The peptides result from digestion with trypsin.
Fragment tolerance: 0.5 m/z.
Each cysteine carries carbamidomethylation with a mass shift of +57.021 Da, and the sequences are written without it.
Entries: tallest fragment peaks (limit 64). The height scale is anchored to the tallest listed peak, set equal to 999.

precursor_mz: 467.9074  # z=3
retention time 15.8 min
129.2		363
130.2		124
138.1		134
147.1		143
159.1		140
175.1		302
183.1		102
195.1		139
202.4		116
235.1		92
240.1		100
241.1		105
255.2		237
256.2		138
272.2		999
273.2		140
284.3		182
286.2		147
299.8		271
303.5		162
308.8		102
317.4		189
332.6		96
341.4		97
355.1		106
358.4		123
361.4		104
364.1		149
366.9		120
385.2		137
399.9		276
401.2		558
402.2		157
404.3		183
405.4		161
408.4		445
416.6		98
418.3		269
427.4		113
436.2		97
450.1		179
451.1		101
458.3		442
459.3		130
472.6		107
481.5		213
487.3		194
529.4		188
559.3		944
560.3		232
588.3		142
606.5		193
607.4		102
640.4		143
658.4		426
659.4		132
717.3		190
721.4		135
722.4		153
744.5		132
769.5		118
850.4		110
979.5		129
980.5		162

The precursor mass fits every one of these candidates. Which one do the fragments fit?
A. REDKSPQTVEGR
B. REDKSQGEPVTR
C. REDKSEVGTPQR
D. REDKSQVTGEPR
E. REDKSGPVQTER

Candidate D.

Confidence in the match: confident, 99%
Explained peaks: [(129.2, "a1"), (175.1, "y1"), (255.2, "y2-NH3"), (272.2, "y2"), (286.2, "b2"), (308.8, "b5²⁺"), (401.2, "b3 or y3"), (458.3, "y4"), (459.3, "y4+i"), (529.4, "b4"), (559.3, "y5"), (560.3, "y5+i"), (588.3, "a5"), (658.4, "y6"), (659.4, "y6+i"), (744.5, "b6")]